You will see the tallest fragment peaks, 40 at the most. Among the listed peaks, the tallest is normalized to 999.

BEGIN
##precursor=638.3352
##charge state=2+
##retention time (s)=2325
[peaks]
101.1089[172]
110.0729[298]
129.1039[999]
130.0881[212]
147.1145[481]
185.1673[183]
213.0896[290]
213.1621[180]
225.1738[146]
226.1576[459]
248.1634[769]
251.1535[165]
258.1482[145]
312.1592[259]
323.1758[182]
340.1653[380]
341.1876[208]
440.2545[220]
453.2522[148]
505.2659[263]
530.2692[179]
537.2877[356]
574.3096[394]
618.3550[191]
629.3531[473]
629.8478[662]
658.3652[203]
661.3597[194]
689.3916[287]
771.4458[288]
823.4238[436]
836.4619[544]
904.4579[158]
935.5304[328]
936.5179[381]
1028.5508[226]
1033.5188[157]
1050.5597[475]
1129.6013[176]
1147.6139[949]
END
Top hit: TTHLAAFMQQK (highly likely, 90%)
Theoretical neutral mass: 1274.6441 Da
Precursor error: +9.2 ppm
Residues the ladder does not order: A5-Q10
Labelled peaks: 129.1039 -> y_1-H2O, 147.1145 -> y_1, 823.4238 -> y_7, 340.1653 -> b_3, 537.2877 -> y_9++, 110.0729 -> Imm-H, 130.0881 -> y_1-NH3, 101.1089 -> Imm-K, 453.2522 -> b_4, 258.1482 -> y_2-NH3
Another precursor seems to contribute: KPDVFAIQETK, 2+, precursor 638.36. Ions: 226.1576 -> b_2, 248.1634 -> y_2, 341.1876 -> b_3, 440.2545 -> b_4, 505.2659 -> y_4, 618.3550 -> y_5, 658.3652 -> b_6, 689.3916 -> y_6, 771.4458 -> b_7, 836.4619 -> y_7, 935.5304 -> y_8, 1028.5508 -> b_9, 1050.5597 -> y_9, 1129.6013 -> b_10, 1147.6139 -> y_10

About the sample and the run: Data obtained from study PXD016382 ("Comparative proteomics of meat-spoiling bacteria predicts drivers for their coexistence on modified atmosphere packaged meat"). Digestion protease: trypsin. These are HCD spectra acquired on Q Exactive HF-X.